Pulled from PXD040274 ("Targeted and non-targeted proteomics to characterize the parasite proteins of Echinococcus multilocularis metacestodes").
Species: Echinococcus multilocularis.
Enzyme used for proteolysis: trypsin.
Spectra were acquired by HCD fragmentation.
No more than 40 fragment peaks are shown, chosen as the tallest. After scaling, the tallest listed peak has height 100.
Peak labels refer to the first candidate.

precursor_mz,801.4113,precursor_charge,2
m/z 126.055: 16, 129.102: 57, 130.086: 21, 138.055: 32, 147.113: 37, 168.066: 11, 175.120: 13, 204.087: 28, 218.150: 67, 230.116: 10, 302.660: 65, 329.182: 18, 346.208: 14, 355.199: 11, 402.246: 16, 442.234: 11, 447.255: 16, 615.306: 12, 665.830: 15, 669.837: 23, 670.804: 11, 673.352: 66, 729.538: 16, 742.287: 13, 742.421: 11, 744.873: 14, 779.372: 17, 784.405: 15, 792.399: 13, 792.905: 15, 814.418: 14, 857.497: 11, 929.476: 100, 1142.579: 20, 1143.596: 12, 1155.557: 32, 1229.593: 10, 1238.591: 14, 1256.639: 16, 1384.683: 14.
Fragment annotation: y1 +K = 147.113 | y2 +A = 218.150 | y3 +Q = 346.208 | y4 +T = 447.255 | y6 +PE = 673.352 | y10 = 1142.579 | y11 +S = 1229.593 | y11²⁺ = 615.306 | y12²⁺ +T = 665.830 | y14²⁺ +GT = 744.873 | b9 = 929.476 | b11 +PE = 1155.557 | b13 +TQ = 1384.683 | y1-H2O = 129.102 | y1-NH3 = 130.086 | y3-NH3 = 329.182 | b4-H2O = 355.199 | b5-H2O = 442.234 | b12-H2O = 1238.591 | p-H2O²⁺ = 792.399 | p-NH3²⁺ = 792.905
Assignment: LGTTSPTRDPETQAK
Reliability: 99%
Other candidates: -
Theoretical neutral mass: 1600.8057 Da
Precursor error: +1.5 ppm
Share of listed intensity explained: 62%
Backbone bonds with an ion: 9 of 14
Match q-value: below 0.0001
Organism: Echinococcus multilocularis
Neutral mass: 1600.808 Da